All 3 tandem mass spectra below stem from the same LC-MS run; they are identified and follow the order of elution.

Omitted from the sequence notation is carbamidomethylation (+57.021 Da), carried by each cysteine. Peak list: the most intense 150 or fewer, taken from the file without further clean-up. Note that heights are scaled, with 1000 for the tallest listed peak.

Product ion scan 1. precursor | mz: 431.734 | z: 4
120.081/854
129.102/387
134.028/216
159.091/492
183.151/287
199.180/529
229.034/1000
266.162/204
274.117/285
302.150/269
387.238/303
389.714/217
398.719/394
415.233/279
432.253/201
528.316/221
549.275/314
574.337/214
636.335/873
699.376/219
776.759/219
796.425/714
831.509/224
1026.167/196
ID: FGPLIVDWPHKAESK
Reliability: fairly high
Modified residues: none; Formula: C82H122N20O21; Order not shown by the fragments: F1-P3, D7-W8, H10-K15
Marked peaks: 120.081 imm F, 129.102 y1-H2O, 159.091 imm W, 266.162 int. HK, 302.150 b3, 387.238 a4, 389.714 y7-H2O(2+), 398.719 y7(2+), 415.233 b4, 528.316 b5, 549.275 y9(2+), 699.376 y6, 796.425 y7

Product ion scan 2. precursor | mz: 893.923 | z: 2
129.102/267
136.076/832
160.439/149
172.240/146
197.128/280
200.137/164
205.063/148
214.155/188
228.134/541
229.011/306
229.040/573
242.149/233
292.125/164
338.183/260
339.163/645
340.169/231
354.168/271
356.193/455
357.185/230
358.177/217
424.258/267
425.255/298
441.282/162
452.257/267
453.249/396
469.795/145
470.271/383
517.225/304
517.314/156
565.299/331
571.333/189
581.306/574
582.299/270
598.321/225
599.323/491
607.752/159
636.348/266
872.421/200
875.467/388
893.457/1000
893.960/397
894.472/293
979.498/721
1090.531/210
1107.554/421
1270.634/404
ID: (pyro)-QLEYYQSQQASGFVR
Reliability: fairly high
Modified residues: cyclisation to pyroglutamate on the N-terminus; Formula: C80H115N21O26; Order not shown by the fragments: Q1-E3, S7-Q9, A10-R15
Marked peaks: 136.076 imm Y, 197.128 a2, 354.168 b3, 517.225 b4, 636.348 y6, 979.498 y9, 1090.531 y10-NH3, 1107.554 y10, 1270.634 y11

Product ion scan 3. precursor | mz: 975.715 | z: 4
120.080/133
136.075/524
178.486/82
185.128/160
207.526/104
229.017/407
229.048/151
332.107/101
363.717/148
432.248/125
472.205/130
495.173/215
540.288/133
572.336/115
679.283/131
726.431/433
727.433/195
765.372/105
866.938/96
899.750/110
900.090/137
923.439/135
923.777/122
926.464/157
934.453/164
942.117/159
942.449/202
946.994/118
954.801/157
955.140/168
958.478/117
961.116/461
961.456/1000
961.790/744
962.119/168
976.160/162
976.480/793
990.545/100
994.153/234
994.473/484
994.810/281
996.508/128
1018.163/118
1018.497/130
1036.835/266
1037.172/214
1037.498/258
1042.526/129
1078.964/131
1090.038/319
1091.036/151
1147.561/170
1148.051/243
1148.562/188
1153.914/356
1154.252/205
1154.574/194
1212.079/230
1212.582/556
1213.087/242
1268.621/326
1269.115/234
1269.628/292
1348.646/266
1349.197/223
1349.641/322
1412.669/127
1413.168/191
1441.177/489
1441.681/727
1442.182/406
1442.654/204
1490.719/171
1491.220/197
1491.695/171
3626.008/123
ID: LAYTDDLGAVGGACLEDEASALRLDEDSEHPPMILR
Reliability: fairly high
Modified residues: only the fixed ones; Formula: C165H263N45O60S2; Order not shown by the fragments: L1-A2, Y3-D6, G8-A9, G12-A13, E18-D27, S28-E29, P31-R36
Marked peaks: 136.075 imm Y, 185.128 b2, 332.107 int. TDD, 363.717 y6(2+), 432.248 y7(2+), 495.173 int. YTDD, 540.288 y9(2+), 679.283 b6, 726.431 y6, 727.433 y6 isotope, 765.372 y20(3+), 942.117 y25(3+), 942.449 y25(3+) isotope, 961.116 y26(3+), 961.456 y26(3+) isotope, 961.790 y26(3+) 2nd isotope, 962.119 y26(3+) 3rd isotope, 994.153 y27(3+), 1036.835 y29(3+), 1037.172 y29(3+) isotope, 1037.498 y29(3+) 2nd isotope, 1090.038 y19(2+), 1147.561 y20(2+), 1212.079 y21(2+), 1212.582 y21(2+) isotope, 1213.087 y21(2+) 2nd isotope, 1268.621 y22(2+), 1269.115 y22(2+) isotope, 1269.628 y22(2+) 2nd isotope, 1348.646 y23(2+), 1412.669 y25(2+), 1413.168 y25(2+) isotope, 1441.177 y26(2+), 1441.681 y26(2+) isotope, 1442.182 y26(2+) 2nd isotope, 1490.719 y27(2+), 1491.220 y27(2+) isotope

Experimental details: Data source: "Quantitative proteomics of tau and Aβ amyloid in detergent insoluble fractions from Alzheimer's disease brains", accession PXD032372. Species: Homo sapiens. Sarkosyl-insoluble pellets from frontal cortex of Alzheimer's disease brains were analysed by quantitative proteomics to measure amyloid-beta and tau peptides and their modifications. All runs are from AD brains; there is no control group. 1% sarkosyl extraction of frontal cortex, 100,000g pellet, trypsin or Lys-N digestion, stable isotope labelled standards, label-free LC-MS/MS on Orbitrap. Sample conditions: material: frontal cortex; clinical group: Alzheimer's disease. Digestion was done with trypsin. Spectra were recorded on Orbitrap Eclipse using HCD fragmentation.